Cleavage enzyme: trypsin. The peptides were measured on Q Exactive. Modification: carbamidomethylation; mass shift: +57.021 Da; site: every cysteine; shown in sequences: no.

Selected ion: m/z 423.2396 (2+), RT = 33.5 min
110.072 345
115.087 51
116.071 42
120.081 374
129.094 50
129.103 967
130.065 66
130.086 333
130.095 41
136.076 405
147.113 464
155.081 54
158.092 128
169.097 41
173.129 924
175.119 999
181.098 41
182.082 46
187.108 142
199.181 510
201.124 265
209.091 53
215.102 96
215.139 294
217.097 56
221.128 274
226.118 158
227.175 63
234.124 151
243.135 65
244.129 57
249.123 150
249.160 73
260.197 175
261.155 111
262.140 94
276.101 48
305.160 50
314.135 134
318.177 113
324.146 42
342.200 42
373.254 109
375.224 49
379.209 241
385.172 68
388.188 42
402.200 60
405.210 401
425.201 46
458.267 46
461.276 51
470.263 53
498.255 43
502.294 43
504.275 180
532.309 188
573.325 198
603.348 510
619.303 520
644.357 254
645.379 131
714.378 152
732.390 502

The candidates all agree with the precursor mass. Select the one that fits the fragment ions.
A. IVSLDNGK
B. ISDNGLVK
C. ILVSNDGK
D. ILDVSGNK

Answer: D (ILDVSGNK). Ion types: b and y; matched: 3 for A, 3 for B, 4 for C and 9 for D.

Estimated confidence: 0.99
Peak annotations: y1-H2O = 129.103 | y6 = 619.303 | a2 = 199.181 | y7 = 732.390 | y1 = 147.113 | y4 = 405.210 | y1-NH3 = 130.086 | y5 = 504.275 | y7-H2O = 714.378 | y3 = 318.177 | y2 = 261.155 | b2 = 227.175 | y2-NH3 = 244.129 | b3 = 342.200